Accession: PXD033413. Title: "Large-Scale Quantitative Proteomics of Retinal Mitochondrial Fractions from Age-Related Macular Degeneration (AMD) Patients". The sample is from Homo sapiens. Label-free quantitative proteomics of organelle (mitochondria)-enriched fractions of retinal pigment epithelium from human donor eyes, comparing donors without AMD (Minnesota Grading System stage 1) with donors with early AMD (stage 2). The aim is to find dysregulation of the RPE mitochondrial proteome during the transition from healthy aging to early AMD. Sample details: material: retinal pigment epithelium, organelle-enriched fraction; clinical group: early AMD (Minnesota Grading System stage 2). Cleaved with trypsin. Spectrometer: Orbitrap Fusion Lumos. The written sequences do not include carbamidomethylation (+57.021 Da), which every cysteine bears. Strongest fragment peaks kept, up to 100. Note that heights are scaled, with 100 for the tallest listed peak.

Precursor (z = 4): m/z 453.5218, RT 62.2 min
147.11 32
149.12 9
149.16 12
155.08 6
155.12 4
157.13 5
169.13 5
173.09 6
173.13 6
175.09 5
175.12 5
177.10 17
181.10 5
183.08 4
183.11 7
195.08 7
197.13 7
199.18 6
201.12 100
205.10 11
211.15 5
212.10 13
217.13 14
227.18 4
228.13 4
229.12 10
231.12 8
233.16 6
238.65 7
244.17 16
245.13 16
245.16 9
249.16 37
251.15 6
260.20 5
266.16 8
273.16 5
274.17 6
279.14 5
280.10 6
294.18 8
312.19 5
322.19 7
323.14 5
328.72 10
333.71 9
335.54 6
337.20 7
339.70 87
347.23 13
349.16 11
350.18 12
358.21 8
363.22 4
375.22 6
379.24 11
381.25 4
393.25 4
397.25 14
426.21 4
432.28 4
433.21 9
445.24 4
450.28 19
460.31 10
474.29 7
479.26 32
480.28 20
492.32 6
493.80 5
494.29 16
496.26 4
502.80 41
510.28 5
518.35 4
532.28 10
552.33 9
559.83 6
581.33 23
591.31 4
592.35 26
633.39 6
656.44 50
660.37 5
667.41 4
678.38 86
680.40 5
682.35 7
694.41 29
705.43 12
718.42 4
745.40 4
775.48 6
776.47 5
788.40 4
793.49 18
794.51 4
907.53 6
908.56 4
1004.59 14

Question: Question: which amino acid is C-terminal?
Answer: Lysine, written K.

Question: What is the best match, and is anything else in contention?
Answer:
1. KHLAPFLPNHPVISLK: 99%

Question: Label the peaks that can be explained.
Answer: 147.11 = y1; 260.20 = y2; 347.23 = y3; 460.31 = y4; 656.44 = y6; 328.72 = y6^2; 793.49 = y7; 397.25 = y7^2; 907.53 = y8; 1004.59 = y9; 502.80 = y9^2; 335.54 = y9^3; 266.16 = b2; 379.24 = b3; 450.28 = b4; 274.17 = b5^2; 694.41 = b6; 775.48 = y7-H2O; 776.47 = y7-NH3; 493.80 = y9-H2O^2; 494.29 = y9-NH3^2; 432.28 = b4-H2O; 217.13 = b4-NH3^2; 322.19 = int(HLA); 349.16 = int(PNH); 358.21 = int(PFL)